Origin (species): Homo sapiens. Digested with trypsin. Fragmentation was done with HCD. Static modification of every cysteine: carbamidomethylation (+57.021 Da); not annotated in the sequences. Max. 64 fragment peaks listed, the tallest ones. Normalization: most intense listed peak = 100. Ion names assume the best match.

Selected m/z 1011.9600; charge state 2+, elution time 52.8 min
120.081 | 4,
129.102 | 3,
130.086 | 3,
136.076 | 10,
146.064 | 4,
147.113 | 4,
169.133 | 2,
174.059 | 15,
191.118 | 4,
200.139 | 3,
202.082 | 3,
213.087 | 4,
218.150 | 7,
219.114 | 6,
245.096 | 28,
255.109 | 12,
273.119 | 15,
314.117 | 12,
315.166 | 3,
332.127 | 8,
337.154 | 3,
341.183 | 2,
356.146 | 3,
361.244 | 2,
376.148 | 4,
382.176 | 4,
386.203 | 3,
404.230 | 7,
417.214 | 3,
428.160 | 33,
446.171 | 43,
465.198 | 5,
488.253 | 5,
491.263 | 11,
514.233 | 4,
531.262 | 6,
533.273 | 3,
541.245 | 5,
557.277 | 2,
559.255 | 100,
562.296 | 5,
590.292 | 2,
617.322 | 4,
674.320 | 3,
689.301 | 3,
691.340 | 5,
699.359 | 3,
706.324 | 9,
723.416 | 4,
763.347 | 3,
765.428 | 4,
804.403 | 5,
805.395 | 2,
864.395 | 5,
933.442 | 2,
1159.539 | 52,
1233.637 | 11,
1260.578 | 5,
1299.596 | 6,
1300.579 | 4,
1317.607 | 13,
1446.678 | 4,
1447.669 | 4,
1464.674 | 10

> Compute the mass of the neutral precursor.
Computed: 2021.905 Da. Method: (m/z − 1.00728) × 2.

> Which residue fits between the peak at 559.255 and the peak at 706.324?
Here the gap is 147.069, a match for phenylalanine (F) with its residue mass of 147.068.

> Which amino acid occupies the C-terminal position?
Lysine, K.

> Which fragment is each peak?
147.113 y1 +K
218.150 y2 +A
404.230 y3 +W
491.263 y4 +S
562.296 y5 +A
804.403 y7 +NQ
933.442 y8 +E
1159.539 y10 +PE
1260.578 y11 +T
1317.607 y12 +G
1464.674 y13 +F
174.059 b1 +[Acetyl]-M
245.096 b2 +A
332.127 b3 +S
446.171 b4 +N
559.255 b5 +I
706.324 b6 +F
763.347 b7 +G
864.395 b8 +T
129.102 y1-H2O
130.086 y1-NH3
200.139 y2-H2O
1299.596 y12-H2O
1300.579 y12-NH3
1446.678 y13-H2O
314.117 b3-H2O
428.160 b4-H2O
541.245 b5-H2O
689.301 b6-NH3
146.064 a1
531.262 a5
202.082 internal SN
255.109 internal ASN-H2O
273.119 internal ASN
315.166 internal SNI
356.146 internal PEE
386.203 internal ASNI
120.081 imm F
1447.669 y13-H2O 13C

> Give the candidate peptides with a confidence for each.
[Acetyl]-MASNIFGTPEENQASWAK 99%